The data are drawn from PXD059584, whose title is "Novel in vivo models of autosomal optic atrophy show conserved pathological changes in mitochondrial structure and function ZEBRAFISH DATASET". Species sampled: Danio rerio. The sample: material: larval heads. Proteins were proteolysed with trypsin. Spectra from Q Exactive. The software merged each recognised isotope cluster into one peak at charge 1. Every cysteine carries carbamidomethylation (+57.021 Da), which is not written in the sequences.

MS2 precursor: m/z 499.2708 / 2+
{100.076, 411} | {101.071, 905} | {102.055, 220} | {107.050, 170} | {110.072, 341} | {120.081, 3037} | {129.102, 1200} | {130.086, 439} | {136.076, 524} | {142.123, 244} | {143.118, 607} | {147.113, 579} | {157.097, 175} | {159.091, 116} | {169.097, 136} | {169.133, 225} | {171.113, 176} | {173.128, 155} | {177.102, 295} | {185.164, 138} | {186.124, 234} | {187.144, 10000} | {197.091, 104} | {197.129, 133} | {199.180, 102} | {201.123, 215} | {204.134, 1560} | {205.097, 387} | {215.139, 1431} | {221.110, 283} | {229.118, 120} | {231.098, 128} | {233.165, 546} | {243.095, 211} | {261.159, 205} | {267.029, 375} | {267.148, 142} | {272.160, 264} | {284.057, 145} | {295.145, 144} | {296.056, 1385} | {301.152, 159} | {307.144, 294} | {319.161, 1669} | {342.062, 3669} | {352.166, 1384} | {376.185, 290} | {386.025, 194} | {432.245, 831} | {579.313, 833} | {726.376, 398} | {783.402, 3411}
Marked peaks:
mz,ion
147.113,y1
204.134,y2
319.161,y3
432.245,y4
579.313,y5
726.376,y6
783.402,y7
215.139,b2
272.160,b3
129.102,y1-H2O
130.086,y1-NH3
186.124,y2-H2O
301.152,y3-H2O
197.129,b2-H2O
187.144,a2
143.118,internal LG-CO
171.113,internal LG
177.102,internal GF-CO
201.123,internal ID-CO
205.097,internal GF
229.118,internal ID
233.165,internal FI-CO
261.159,internal FI
267.148,internal FF-CO
295.145,internal FF
352.166,internal GFF
376.185,internal FID
120.081,imm(F)
Proposed peptide: TLGFFIDGK
Confidence: confident, 99%
Mods: none; Chemical formula: C48H72N10O13; Precursor mass error: -1.0 ppm; Matched intensity: 74%; Bonds covered: 7 of 8; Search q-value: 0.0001; Organism: Danio rerio; Order not shown by the fragments: T1-L2